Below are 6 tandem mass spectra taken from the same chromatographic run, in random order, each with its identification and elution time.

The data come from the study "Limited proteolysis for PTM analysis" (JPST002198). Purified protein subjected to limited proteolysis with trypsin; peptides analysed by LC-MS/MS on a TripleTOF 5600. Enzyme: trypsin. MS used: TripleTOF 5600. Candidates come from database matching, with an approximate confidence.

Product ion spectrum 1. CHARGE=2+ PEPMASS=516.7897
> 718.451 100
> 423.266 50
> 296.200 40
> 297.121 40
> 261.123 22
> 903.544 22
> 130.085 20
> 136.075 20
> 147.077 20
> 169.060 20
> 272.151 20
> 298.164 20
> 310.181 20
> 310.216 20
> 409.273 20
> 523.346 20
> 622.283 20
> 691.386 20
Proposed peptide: EGQPVVLYK (secure)
Interpreted peaks: {"y1-NH3": 130.085, "Imm-Y": 136.075, "b2-H2O": 169.060, "b3-H2O": 297.121, "y2": 310.181, "y3": 423.266, "y6": 718.451, "y8": 903.544}
Retention time: 24.6 min

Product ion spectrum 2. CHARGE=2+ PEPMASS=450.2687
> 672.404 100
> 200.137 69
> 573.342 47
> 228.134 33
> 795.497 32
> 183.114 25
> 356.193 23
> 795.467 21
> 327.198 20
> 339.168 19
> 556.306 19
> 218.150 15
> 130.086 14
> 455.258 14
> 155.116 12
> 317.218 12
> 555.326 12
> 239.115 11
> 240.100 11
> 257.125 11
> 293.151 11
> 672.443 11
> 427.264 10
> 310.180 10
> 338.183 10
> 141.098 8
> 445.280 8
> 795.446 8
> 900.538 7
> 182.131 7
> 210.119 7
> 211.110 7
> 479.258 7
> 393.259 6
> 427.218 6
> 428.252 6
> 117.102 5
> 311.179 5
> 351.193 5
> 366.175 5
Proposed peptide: NLVQQVAK (secure)
Interpreted peaks: {"y1-NH3": 130.086, "a2": 200.137, "b2-NH3": 211.110, "y2": 218.150, "b2": 228.134, "int(QQ)": 257.125, "b3-NH3": 310.180, "y3": 317.218, "b3": 327.198, "int(VQQ)": 356.193, "y4-H2O": 427.264, "y4-NH3": 428.252, "y4": 445.280, "b4": 455.258, "y5-NH3": 556.306, "y5": 573.342, "y6": 672.404}
Retention time: 21.3 min

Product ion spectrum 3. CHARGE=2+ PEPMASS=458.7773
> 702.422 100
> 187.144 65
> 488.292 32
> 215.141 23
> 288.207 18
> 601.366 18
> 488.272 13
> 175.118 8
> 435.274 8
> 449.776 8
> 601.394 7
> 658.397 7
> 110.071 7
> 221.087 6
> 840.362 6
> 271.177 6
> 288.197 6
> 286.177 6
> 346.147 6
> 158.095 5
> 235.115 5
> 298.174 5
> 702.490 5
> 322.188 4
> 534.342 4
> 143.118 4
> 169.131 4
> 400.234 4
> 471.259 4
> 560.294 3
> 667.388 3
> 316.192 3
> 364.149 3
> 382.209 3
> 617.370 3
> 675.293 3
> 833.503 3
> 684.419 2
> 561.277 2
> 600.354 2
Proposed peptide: TITIAELR (secure)
Interpreted peaks: {"y1-NH3": 158.095, "y1": 175.118, "a2": 187.144, "b2": 215.141, "y2-NH3": 271.177, "int(TIA)": 286.177, "a3": 288.197, "y2": 288.207, "b3-H2O": 298.174, "b3": 316.192, "precursor-H2O^2": 449.776, "y4-NH3": 471.259, "y4": 488.292, "y5": 601.366, "y6-H2O": 684.419, "y6": 702.422}
Retention time: 31.5 min

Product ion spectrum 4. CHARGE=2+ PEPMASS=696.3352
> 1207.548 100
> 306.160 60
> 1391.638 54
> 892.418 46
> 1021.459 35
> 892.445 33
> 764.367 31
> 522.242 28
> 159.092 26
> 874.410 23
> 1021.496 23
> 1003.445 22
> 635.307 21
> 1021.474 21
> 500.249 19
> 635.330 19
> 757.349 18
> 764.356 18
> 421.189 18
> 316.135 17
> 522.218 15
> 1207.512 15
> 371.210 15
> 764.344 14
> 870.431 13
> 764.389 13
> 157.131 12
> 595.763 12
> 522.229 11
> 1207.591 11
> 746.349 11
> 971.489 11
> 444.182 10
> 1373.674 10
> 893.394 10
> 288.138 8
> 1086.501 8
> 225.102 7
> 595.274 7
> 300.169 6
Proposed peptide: AIWEQELTDMR (secure)
Interpreted peaks: {"a2": 157.131, "Imm-W": 159.092, "int(IW)": 300.169, "y2": 306.160, "b3": 371.210, "y3": 421.189, "b4": 500.249, "y4": 522.229, "y9-H2O^2": 595.274, "y9-NH3^2": 595.763, "y5": 635.307, "y6-H2O": 746.349, "b6": 757.349, "y6": 764.356, "b7": 870.431, "y7-H2O": 874.410, "y7": 892.418, "b8": 971.489, "y8-H2O": 1003.445, "y8": 1021.459, "b9": 1086.501, "y9": 1207.548}
Retention time: 40.8 min

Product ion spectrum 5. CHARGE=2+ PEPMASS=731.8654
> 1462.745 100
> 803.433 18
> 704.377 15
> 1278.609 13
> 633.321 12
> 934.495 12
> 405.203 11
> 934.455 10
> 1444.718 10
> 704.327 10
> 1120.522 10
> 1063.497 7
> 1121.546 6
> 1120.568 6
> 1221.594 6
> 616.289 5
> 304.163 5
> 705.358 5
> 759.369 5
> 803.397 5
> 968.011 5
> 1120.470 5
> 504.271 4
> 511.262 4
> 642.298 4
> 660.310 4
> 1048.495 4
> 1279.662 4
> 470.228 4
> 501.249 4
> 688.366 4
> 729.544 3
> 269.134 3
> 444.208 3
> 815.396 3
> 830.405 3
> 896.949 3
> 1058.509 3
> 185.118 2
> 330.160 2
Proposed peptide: LAGTGEMVAEVTER (secure)
Interpreted peaks: {"y2": 304.163, "y3": 405.203, "y4": 504.271, "y5-NH3": 616.289, "y5": 633.321, "b7-H2O": 642.298, "b7": 660.310, "b8": 759.369, "y7": 803.433, "b9": 830.405, "y8": 934.455, "b11": 1058.509, "y9": 1063.497, "y10": 1120.522, "y11": 1221.594, "y12": 1278.609}
Retention time: 33.0 min

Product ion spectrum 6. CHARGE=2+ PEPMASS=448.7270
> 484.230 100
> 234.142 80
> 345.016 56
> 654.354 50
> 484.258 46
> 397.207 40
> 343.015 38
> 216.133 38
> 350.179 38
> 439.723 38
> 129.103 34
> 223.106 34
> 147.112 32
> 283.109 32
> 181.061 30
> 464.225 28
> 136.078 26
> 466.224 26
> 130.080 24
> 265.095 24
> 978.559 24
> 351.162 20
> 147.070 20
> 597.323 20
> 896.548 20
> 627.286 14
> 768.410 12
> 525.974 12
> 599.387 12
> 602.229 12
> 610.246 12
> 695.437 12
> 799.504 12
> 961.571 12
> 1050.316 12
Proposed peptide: QNGISYSK (secure)
Interpreted peaks: {"y1-H2O": 129.103, "Imm-Y": 136.078, "y1": 147.112, "y2-H2O": 216.133, "y2": 234.142, "b3-NH3": 283.109, "y3": 397.207, "precursor-H2O^2": 439.723, "y4-H2O": 466.224, "y5": 597.323, "y6": 654.354}
Retention time: 13.9 min